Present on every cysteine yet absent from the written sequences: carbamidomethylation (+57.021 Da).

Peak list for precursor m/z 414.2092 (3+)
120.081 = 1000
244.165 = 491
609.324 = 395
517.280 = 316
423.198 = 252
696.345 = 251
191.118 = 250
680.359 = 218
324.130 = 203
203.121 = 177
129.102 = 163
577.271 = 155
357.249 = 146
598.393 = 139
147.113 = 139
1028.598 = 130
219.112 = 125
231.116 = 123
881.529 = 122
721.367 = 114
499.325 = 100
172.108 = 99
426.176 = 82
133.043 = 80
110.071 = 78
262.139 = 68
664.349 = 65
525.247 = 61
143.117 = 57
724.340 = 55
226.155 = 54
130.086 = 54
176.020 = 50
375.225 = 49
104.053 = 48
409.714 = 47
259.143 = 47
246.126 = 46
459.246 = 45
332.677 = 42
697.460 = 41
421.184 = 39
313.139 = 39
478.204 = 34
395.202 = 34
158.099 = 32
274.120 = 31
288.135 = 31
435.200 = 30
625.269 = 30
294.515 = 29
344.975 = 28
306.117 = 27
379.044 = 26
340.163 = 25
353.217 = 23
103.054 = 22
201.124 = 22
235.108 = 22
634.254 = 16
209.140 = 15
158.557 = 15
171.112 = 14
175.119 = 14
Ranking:
- GEHVPGFCLPK (99%)
Modified residues: only the fixed ones | Chemical formula: C56H85N15O15S | Theoretical neutral mass: 1239.6070 Da | Precursor error: -1.0 ppm | Observed mass: 1239.606 Da | Residues whose order the peaks leave open: G1-H3
Interpreted peaks: 110.071 -> immonium H | 120.081 -> immonium F | 129.102 -> y1-18 | 130.086 -> y1-17 | 133.043 -> immonium C(cam) | 147.113 -> y1 | 226.155 -> y2-18 | 244.165 -> y2 | 246.126 -> int CL-28 | 259.143 -> y4^2+ | 274.120 -> int CL | 306.117 -> b3-18 | 324.130 -> b3 | 332.677 -> y5^2+ | 357.249 -> y3 | 395.202 -> a4 | 409.714 -> y7^2+ | 423.198 -> b4 | 459.246 -> y8^2+ | 517.280 -> y4 | 577.271 -> b6 | 664.349 -> y5 | 696.345 -> a7 | 721.367 -> y6 | 724.340 -> b7

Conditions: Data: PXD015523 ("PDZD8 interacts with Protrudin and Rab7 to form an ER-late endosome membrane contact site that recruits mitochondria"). The sample is from Homo sapiens. Peptides were generated by digestion with trypsin. Which instrument? Q Exactive Plus. Fragment peaks have been charge-reduced to 1+ wherever their charge could be determined.